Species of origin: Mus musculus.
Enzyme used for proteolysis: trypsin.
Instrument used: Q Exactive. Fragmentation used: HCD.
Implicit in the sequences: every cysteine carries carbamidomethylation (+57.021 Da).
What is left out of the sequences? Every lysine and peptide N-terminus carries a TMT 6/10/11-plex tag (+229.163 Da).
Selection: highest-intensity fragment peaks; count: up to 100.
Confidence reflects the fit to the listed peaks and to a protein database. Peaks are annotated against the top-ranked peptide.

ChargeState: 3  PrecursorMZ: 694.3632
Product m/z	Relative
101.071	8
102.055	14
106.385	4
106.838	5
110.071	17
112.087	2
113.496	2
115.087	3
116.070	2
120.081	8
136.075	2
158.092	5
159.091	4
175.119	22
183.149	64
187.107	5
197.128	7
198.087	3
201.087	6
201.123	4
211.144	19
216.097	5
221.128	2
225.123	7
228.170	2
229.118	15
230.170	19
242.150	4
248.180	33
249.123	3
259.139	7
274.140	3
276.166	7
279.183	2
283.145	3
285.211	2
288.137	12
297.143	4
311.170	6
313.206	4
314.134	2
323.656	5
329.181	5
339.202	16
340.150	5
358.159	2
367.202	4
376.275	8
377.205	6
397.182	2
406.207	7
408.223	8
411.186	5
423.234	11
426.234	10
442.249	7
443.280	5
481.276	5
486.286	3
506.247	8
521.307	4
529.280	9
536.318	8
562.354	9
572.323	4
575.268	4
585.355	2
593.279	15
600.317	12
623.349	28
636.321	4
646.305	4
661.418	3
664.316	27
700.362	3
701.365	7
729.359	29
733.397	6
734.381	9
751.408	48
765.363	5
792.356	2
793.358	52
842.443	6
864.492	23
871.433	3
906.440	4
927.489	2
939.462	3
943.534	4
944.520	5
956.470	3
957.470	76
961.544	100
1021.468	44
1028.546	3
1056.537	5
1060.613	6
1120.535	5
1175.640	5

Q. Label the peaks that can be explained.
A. y1 175.119 | y2 276.166 | y3 423.234 | y4 536.318 | y5 623.349 | y6 751.408 | y7 864.492 | y8 961.544 | y8^2 481.276 | y9 1060.613 | y10 1175.640 | b1 377.205 | b2 506.247 | b3 593.279 | b4 664.316 | b5 793.358 | b6 906.440 | b7 1021.468 | b8 1120.535 | y1-NH3 158.092 | y2-NH3 259.139 | y3-NH3 406.207 | y6-H2O 733.397 | y6-NH3 734.381 | y6-H2O^2 367.202 | y8-H2O 943.534 | y8-NH3 944.520 | b2-CH4SO 442.249 | b3-CH4SO 529.280 | b3-H2O 575.268 | b4-CH4SO 600.317 | b4-H2O 646.305 | b5-CH4SO 729.359 | b6-CH4SO 842.443 | b7-CH4SO 957.470 | b8-CH4SO 1056.537 | a4 636.321 | a5 765.363 | int PI-CO 183.149 | int VP 197.128 | int QS-H2O 198.087 | int AE 201.087 | int SI 201.123 | int PI 211.144 | int QS 216.097 | int FT-CO 221.128 | int LD 229.118 | int IQ 242.150 | int FT 249.123 | int IQS-H2O 311.170 | int IQS 329.181 | int PIQ 339.202 | int ELD-H2O 340.150 | int ELD 358.159 | int PIQS 426.234 | immonium Q 101.071 | immonium E 102.055 | immonium R-NH3 112.087 | immonium F 120.081 | cleaved tag 230.170

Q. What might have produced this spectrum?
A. {"M(+15.99)ESAELDVPIQSIFTR": "99%"}

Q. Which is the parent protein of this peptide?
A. Thrombospondin-1 (Thbs1, P35441), residues 174 to 189.